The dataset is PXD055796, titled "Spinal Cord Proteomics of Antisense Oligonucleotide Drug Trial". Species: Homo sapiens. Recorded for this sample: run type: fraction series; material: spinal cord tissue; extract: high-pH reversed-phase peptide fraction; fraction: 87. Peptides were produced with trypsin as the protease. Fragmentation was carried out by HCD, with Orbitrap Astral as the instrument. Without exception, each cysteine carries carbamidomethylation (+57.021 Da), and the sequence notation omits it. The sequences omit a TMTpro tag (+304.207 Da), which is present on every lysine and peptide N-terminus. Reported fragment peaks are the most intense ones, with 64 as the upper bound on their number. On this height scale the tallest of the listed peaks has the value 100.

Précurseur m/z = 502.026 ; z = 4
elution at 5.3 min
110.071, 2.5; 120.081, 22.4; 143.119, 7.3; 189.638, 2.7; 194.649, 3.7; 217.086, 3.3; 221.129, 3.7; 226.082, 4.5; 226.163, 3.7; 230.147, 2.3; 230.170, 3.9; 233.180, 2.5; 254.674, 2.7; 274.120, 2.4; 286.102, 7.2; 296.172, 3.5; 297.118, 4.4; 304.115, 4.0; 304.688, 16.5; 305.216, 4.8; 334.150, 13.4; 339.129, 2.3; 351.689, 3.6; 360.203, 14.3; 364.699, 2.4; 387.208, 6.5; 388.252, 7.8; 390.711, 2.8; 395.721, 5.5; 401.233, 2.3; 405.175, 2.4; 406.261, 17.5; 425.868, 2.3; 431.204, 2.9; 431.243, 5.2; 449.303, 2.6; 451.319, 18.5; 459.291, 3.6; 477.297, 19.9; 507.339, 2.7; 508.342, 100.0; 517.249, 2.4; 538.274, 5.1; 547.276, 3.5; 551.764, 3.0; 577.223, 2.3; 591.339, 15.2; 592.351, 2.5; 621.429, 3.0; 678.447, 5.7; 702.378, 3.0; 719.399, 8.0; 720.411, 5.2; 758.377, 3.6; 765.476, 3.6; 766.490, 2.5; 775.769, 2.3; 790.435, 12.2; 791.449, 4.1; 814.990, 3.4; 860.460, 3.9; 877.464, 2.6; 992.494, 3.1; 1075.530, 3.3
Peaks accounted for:
* 508.34 = y2
* 120.08 = Imm-F
* 477.30 = b2
* 451.32 = y1
* 406.26 = b1
* 591.34 = b3
* 790.44 = b5
* 719.40 = b4
* 286.10 = int(SDT-18)
* 678.45 = y4
* 305.22 = whole tag
* 304.12 = int(SDT)
* 226.16 = y1^2+
* 459.29 = b2-18
* 765.48 = y5
* 1075.53 = b8-18
* 992.49 = b7
* 702.38 = b4-17
* 621.43 = y3
* 254.67 = y2^2+
* 449.30 = a2
* 877.46 = b6
Assignment: TANQASDTFSGIGK 0.99
Mods: only the fixed ones | Molecular formula: C74[13C]14H143N19[15N]4O29 | Theoretical neutral mass: 2004.0773 Da | Backbone bonds with an ion: 12 of 13 | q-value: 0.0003 | Observed mass: 2004.075 Da | Order not shown by the fragments: T8-F9